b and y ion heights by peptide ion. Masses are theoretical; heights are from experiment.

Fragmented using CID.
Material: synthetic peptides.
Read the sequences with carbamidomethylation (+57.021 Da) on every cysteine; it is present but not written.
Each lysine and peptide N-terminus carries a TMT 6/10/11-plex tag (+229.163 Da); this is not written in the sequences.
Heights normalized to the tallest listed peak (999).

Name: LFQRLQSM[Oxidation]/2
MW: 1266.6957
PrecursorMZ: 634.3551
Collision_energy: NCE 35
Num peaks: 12
253.09 163 y2
381.14 70 y3
387.74 23 b4++
444.29 139 b5++
494.23 70 y4
508.32 999 b6++
551.83 813 b7++
650.33 395 y5
774.48 163 b4
887.57 349 b5
1015.62 302 b6
1102.66 116 b7

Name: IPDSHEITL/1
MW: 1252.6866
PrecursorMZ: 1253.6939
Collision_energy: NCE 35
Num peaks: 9
555.33 579 b3
612.34 20 y5
642.37 100 b4
699.37 90 y6
779.42 240 b5
908.47 909 b6
911.45 959 y8
1021.55 999 b7
1122.60 320 b8

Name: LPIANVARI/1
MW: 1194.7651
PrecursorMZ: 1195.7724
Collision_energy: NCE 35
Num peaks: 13
343.25 120 b1
440.31 60 b2
458.31 40 y4
553.39 280 b3
572.35 70 y5
624.43 330 b4
643.39 80 y6
738.47 869 b5
756.47 30 y7
837.54 919 b6
853.53 310 y8
908.58 719 b7
1064.68 999 b8

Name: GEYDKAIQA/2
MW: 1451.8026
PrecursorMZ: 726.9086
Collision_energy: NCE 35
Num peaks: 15
287.19 20 b1
416.23 90 b2
526.29 160 b5++
561.81 589 b6++
579.30 30 b3
618.36 500 b7++
682.38 999 b8++
694.32 709 b4
759.49 500 y5
874.52 30 y6
1037.58 80 y7
1051.58 20 b5
1122.62 40 b6
1166.63 20 y8
1235.70 60 b7

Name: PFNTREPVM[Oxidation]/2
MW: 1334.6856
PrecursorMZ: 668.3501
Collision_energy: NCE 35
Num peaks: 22
265.12 40 y2
324.16 10 y5++
327.22 10 b1
362.17 70 y3
423.25 40 b5++
431.71 20 y7++
474.29 180 b2
487.77 140 b6++
491.22 50 y4
505.24 40 y8++
536.29 80 b7++
585.83 999 b8++
588.33 80 b3
647.32 120 y5
689.38 30 b4
748.37 50 y6
845.48 40 b5
862.41 40 y7
974.53 60 b6
1009.48 70 y8
1071.58 10 b7
1170.65 60 b8

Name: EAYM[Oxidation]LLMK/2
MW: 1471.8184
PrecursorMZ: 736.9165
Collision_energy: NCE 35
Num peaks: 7
359.21 333 b1
376.28 999 y1
507.32 666 y2
593.31 333 b3
620.40 333 y3
966.52 333 b6
1097.56 333 b7

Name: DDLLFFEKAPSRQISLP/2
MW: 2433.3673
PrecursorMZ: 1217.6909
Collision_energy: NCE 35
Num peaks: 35
345.20 20 b1
460.22 130 b2
573.31 80 b3
663.41 30 y10++
686.39 130 b4
713.43 30 y6
769.44 20 b9++
800.46 30 y7
801.46 20 y12++
817.96 40 b10++
833.46 90 b5
861.48 10 b11++
875.00 80 y13++
897.52 210 y8
931.54 100 y14++
939.53 90 b12++
968.55 140 y9
980.53 60 b6
988.08 390 y15++
1003.56 160 b13++
1045.60 430 y16++
1060.10 230 b14++
1103.62 290 b15++
1109.57 150 b7
1160.16 999 b16++
1325.81 170 y10
1454.85 70 y11
1466.83 100 b8
1537.87 130 b9
1601.92 90 y12
1634.92 10 b10
1748.99 100 y13
1862.07 30 y14
1878.05 10 b12
1975.16 70 y15

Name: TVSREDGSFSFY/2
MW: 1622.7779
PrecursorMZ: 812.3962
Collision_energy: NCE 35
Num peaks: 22
329.15 50 y2
331.22 50 b1
430.29 50 b2
459.25 799 b6++
487.76 30 b7++
517.32 50 b3
531.27 30 b8++
604.81 140 b9++
648.33 380 b10++
650.28 20 y5
673.42 40 b4
707.30 70 y6
721.86 999 b11++
802.46 20 b5
917.49 310 b6
974.51 20 b7
1061.54 20 b8
1194.51 50 y10
1208.61 60 b9
1293.57 60 y11
1295.64 60 b10
1442.71 10 b11

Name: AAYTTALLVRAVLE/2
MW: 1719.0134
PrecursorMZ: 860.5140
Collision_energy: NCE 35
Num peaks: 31
301.21 170 b1
360.21 30 y3
372.24 220 b2
456.80 20 y8++
535.31 220 b3
542.84 30 y10++
587.35 150 y5
593.36 40 y11++
636.36 150 b4
645.39 250 b10++
674.90 80 y12++
680.91 390 b11++
686.42 270 y6
710.41 60 y13++
730.45 529 b12++
737.40 120 b5
786.99 999 b13++
799.50 230 y7
808.44 380 b6
912.59 120 y8
921.52 360 b7
983.62 160 y9
1034.61 220 b8
1084.67 230 y10
1133.68 90 b9
1185.72 360 y11
1289.78 30 b10
1348.78 270 y12
1360.81 10 b11
1419.82 220 y13
1459.88 40 b12

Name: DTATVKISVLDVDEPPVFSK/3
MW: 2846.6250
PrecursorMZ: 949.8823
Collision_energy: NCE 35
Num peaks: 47
345.20 20 b1
376.28 50 y1
446.24 10 b2
452.28 140 y6++
463.31 60 y2
517.28 20 b3
537.83 90 b6++
574.31 20 y8++
594.37 100 b7++
610.38 110 y3
618.33 20 b4
623.85 20 y9++
637.89 180 b8++
687.42 120 b9++
709.44 30 y4
717.40 40 b5
743.97 210 b10++
801.48 999 b11++
806.50 150 y5
830.95 20 y13++
851.01 150 b12++
887.50 10 y14++
903.55 619 y6
908.53 789 b13++
973.05 599 b14++
1021.57 70 b15++
1032.59 190 y7
1066.12 20 y15++
1074.66 20 b6
1115.66 20 y16++
1119.64 50 b17++
1147.62 150 y8
1166.18 20 y17++
1187.74 30 b7
1193.17 20 b18++
1201.70 40 y18++
1246.69 160 y9
1252.22 40 y19++
1274.77 10 b8
1361.71 70 y10
1373.84 10 b9
1474.80 40 y11
1573.87 10 y12
1601.95 20 b11
1660.90 30 y13
1816.05 10 b13
1945.09 40 b14

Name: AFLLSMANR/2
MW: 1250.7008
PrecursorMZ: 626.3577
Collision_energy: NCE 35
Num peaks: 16
175.12 10 y1
289.16 20 y2
301.21 490 b1
360.20 50 y3
448.28 559 b2
491.24 130 y4
561.36 879 b3
578.27 490 y5
674.44 729 b4
691.36 559 y6
761.48 669 b5
804.44 579 y7
892.52 300 b6
951.51 999 y8
963.55 490 b7
1077.60 430 b8

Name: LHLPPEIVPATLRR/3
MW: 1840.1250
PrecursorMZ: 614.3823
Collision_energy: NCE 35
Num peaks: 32
175.12 33 y1
273.18 33 y4++
297.20 16 b3++
331.22 49 y2
343.25 180 b1
345.73 49 b4++
357.22 229 y6++
406.76 82 y7++
444.30 33 y3
458.78 180 b6++
463.30 131 y8++
480.31 131 b2
515.32 491 b7++
527.82 131 y9++
545.35 82 y4
564.85 262 b8++
576.35 180 y10++
593.40 999 b3
624.87 180 y11++
648.90 49 b10++
681.42 115 y12++
699.42 98 b11++
713.44 328 y6
749.95 197 y13++
755.96 49 b12++
787.50 49 b5
812.51 49 y7
834.01 393 b13++
916.55 49 b6
1029.63 33 b7
1054.64 33 y9
1128.70 33 b8